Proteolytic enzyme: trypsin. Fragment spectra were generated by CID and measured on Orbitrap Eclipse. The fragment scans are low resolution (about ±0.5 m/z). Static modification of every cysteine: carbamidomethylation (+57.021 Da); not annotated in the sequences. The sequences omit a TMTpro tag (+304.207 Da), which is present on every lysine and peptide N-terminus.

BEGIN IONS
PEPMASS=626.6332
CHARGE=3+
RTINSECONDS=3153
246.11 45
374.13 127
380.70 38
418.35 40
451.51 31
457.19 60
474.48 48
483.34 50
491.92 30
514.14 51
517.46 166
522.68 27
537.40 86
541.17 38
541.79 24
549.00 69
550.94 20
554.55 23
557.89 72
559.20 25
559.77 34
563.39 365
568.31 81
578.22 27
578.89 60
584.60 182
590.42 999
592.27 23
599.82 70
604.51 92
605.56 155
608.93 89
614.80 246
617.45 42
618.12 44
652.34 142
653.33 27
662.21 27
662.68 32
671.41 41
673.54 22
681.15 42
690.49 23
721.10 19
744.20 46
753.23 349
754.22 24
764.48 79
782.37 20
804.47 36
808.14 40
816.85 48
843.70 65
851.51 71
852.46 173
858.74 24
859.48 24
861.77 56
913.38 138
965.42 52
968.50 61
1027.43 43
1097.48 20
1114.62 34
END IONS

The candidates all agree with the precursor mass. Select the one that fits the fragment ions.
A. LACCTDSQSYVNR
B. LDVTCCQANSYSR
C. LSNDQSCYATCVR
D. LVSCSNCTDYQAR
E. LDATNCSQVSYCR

Final answer: D, LVSCSNCTDYQAR.

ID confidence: firm
Fragment matches:
246.11,y2
374.13,y3
537.40,y4
652.34,y5
913.38,y7
457.19,y7(2+)
1027.43,y8
1114.62,y9
557.89,y9(2+)
418.35,b1
517.46,b2
604.51,b3
764.48,b4
851.51,b5
965.42,b6
483.34,b6(2+)
563.39,b7(2+)
852.46,b12(2+)
753.23,b10(2+) or y6
653.33,y5 isotope